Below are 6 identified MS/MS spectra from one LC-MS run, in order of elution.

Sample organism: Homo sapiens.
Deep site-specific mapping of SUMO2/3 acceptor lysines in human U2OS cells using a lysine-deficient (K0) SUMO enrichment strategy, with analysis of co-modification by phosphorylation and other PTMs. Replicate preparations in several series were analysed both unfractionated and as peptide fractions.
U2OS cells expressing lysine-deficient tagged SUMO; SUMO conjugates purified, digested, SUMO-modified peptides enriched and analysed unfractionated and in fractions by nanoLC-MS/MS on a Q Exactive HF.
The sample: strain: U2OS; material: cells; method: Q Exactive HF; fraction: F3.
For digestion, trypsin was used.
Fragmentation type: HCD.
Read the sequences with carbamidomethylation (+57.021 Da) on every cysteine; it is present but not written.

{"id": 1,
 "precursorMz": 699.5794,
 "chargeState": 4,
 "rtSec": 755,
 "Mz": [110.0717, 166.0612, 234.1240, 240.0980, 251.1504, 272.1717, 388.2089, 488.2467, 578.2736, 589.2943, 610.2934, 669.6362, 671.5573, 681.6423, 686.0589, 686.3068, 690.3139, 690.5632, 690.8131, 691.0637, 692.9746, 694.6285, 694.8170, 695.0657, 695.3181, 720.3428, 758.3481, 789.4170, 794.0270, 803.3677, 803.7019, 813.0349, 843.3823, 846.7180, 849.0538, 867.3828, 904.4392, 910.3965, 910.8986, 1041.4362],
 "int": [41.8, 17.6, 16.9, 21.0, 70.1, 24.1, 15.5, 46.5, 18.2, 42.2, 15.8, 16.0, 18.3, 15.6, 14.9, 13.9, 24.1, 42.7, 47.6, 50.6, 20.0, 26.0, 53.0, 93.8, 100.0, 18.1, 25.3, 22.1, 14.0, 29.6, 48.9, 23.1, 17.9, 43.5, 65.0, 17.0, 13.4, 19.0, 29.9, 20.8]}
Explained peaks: 488.2467 -> y4, 589.2943 -> y5 +T, 789.4170 -> y7 +SI, 904.4392 -> y8 +D, 578.2736 -> y10(2+) +HN, 720.3428 -> y12(2+) +HF, 681.6423 -> y17(3+), 803.3677 -> y20(3+) +HLD, 849.0538 -> y21(3+) +H, 251.1504 -> b2 +LH, 388.2089 -> b3 +H, 610.2934 -> b10(2+), 669.6362 -> b16(3+), 695.3181 -> precursor-17(4+), 110.0717 -> imm(H), 803.7019 -> y20(3+) M+1
Ranked matches:
1. LHHHLDHNNTHHFHNDSITPSER | 90%
Error: +2.3 ppm | Intensity explained: 45% | Protein's organism: Homo sapiens

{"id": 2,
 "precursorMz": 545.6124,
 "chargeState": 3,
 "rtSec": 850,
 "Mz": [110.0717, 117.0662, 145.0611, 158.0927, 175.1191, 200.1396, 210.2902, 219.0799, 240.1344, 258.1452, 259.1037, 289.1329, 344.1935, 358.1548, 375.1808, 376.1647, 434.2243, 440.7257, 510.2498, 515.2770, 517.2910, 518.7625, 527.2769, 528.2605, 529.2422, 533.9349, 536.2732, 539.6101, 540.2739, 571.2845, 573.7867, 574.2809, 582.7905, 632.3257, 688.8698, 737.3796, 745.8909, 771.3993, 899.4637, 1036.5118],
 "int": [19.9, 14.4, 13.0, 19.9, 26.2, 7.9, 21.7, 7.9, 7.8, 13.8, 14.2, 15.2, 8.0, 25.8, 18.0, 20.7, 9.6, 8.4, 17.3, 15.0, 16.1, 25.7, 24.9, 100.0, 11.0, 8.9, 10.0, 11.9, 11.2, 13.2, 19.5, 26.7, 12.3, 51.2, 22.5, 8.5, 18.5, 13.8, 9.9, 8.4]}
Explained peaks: 434.2243 -> y4, 571.2845 -> y5 +H, 771.3993 -> y7 +SI, 899.4637 -> y8 +Q, 1036.5118 -> y9 +H, 518.7625 -> y9(2+), 582.7905 -> y10(2+) +Q, 632.3257 -> y11(2+) +V, 688.8698 -> y12(2+) +L, 745.8909 -> y13(2+) +N, 145.0611 -> b2 +GS, 259.1037 -> b3 +N, 258.1452 -> y2-18, 510.2498 -> y9-17(2+), 573.7867 -> y10-18(2+), 574.2809 -> y10-17(2+), 737.3796 -> y13-17(2+), 117.0662 -> a2, 539.6101 -> precursor-18(3+), 110.0717 -> imm(H)
Ranked matches:
1. GSNLVQHQSIHTGEK | 99%
Error: -1.1 ppm | Intensity explained: 47% | Protein's organism: Homo sapiens

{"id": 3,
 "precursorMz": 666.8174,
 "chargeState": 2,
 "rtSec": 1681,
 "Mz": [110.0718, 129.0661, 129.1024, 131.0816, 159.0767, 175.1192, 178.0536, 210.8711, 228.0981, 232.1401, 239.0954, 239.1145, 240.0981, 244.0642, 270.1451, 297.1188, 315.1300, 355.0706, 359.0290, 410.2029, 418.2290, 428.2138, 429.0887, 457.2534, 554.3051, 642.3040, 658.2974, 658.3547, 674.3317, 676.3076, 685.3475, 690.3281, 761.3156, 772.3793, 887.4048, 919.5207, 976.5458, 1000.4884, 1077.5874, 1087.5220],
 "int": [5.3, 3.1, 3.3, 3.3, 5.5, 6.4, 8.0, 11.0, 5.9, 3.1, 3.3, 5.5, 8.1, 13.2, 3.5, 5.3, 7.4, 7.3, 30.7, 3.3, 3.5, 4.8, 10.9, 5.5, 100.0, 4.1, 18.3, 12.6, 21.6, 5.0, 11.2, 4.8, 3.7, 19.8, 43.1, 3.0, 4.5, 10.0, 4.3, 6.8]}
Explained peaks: 175.1192 -> y1 +R, 232.1401 -> y2 +G, 457.2534 -> y5 +GPA, 554.3051 -> y6 +P, 685.3475 -> y7 +M, 772.3793 -> y8 +S, 887.4048 -> y9 +D, 1000.4884 -> y10 +L, 1087.5220 -> y11 +S, 159.0767 -> b2 +AS, 228.0981 -> b3-18, 315.1300 -> b4-18, 428.2138 -> b5-18, 761.3156 -> b8-18, 131.0816 -> a2, 658.2974 -> precursor-17(2+), 129.0661 -> internal AG
Ranked matches:
1. ASSSLDSMPGPAGR | 99%
Error: +4.7 ppm | Intensity explained: 59% | Protein's organism: Homo sapiens

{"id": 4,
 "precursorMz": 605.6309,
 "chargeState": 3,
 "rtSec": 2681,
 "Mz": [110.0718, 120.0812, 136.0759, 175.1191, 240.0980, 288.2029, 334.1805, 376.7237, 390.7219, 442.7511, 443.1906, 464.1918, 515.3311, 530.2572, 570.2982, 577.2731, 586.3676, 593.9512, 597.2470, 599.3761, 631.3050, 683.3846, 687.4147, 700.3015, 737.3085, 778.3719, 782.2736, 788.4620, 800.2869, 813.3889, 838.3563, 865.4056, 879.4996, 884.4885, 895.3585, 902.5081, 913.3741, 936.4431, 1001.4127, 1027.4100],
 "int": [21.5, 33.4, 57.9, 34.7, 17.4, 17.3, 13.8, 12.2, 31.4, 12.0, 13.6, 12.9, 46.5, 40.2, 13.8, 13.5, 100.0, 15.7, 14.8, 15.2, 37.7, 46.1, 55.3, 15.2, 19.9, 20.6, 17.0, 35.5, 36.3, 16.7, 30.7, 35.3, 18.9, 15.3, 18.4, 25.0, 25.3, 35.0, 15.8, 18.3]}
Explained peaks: 175.1191 -> y1 +R, 288.2029 -> y2 +I, 515.3311 -> y4 +NL, 586.3676 -> y5 +A, 687.4147 -> y6 +T, 788.4620 -> y7 +T, 902.5081 -> y8 +N, 800.2869 -> b7, 913.3741 -> b8 +L, 1027.4100 -> b9 +N, 884.4885 -> y8-18, 442.7511 -> y8-18(2+), 782.2736 -> b7-18, 895.3585 -> b8-18, 110.0718 -> imm(H)
Ranked matches:
1. VDMHDDSLNTTANLIR | 99%
Error: +4.4 ppm | Intensity explained: 44% | Protein's organism: Homo sapiens
Probable co-eluting peptide: LRQGDLPVASFTPEER (3+, m/z 605.66): 530.2572 -> y4, 570.2982 -> b5, 631.3050 -> y5, 683.3846 -> b6, 778.3719 -> y6, 865.4056 -> y7, 879.4996 -> b8, 936.4431 -> y8

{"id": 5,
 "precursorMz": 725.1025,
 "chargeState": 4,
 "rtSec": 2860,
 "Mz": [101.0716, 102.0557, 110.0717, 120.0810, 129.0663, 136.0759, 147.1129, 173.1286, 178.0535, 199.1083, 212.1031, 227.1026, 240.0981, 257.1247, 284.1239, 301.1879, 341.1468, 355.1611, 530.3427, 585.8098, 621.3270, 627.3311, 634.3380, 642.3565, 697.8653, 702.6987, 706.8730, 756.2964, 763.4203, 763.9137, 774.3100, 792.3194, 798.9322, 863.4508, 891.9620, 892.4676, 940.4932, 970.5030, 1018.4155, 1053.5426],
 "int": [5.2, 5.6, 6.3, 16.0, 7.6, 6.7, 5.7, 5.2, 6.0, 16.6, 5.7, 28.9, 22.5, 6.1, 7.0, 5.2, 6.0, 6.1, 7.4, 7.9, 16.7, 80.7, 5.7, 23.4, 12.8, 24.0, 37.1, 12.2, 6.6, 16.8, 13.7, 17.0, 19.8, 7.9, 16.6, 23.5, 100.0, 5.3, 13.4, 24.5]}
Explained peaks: 147.1129 -> y1 +K, 634.3380 -> y6, 970.5030 -> y10, 585.8098 -> y12(2+) +SL, 642.3565 -> y13(2+) +L, 706.8730 -> y14(2+) +E, 763.4203 -> y15(2+) +L, 798.9322 -> y16(2+) +A, 863.4508 -> y17(2+) +E, 891.9620 -> y18(2+) +G, 940.4932 -> y19(2+) +P, 627.3311 -> y19(3+), 1053.5426 -> y21(2+) +PE, 702.6987 -> y21(3+), 792.3194 -> b9, 1018.4155 -> b11 +PE, 697.8653 -> y14-18(2+), 774.3100 -> b9-18, 101.0716 -> internal GA-28, 129.0663 -> internal GA, 199.1083 -> internal PE-28, 227.1026 -> internal PE, 284.1239 -> internal EPG, 355.1611 -> internal PGEA, 102.0557 -> imm(E), 110.0717 -> imm(H), 892.4676 -> y18(2+) M+1
Ranked matches:
1. GSTSGAMEAPEPGEALELSLAGAHGHGVHK | 90%
Error: +1.2 ppm | Intensity explained: 80% | Protein's organism: Homo sapiens

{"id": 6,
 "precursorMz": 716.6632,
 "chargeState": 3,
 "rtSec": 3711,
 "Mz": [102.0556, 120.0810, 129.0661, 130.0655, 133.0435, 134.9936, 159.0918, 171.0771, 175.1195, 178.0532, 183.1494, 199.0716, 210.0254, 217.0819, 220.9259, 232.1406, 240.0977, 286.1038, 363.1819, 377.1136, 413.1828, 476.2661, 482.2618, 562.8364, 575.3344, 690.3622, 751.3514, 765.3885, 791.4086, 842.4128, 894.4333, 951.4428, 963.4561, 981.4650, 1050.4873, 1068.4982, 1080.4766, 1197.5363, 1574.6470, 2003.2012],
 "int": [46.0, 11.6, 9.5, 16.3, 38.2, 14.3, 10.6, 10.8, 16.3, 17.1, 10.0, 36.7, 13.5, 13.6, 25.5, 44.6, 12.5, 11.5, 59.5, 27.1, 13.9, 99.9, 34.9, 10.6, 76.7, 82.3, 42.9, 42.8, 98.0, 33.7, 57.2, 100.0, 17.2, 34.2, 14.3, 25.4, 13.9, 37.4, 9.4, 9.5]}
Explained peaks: 175.1195 -> y1 +R, 232.1406 -> y2 +G, 363.1819 -> y3 +M, 476.2661 -> y4 +L, 575.3344 -> y5 +V, 690.3622 -> y6 +D, 791.4086 -> y7 +T, 951.4428 -> y8 +C, 1080.4766 -> y9 +E, 482.2618 -> b5, 765.3885 -> b7 +PW, 894.4333 -> b8 +E, 981.4650 -> b9 +S, 1068.4982 -> b10 +S, 1197.5363 -> b11 +E, 963.4561 -> b9-18, 1050.4873 -> b10-18, 183.1494 -> a2, 199.0716 -> internal ES-18, 217.0819 -> internal ES, 377.1136 -> internal SEC, 413.1828 -> internal PWE, 102.0556 -> imm(E), 133.0435 -> imm(C(cam)), 159.0918 -> imm(W)
Ranked matches:
1. IPGVDPWESSECTDVLMGR | 98%
Error: +0.7 ppm | Intensity explained: 81% | Protein's organism: Homo sapiens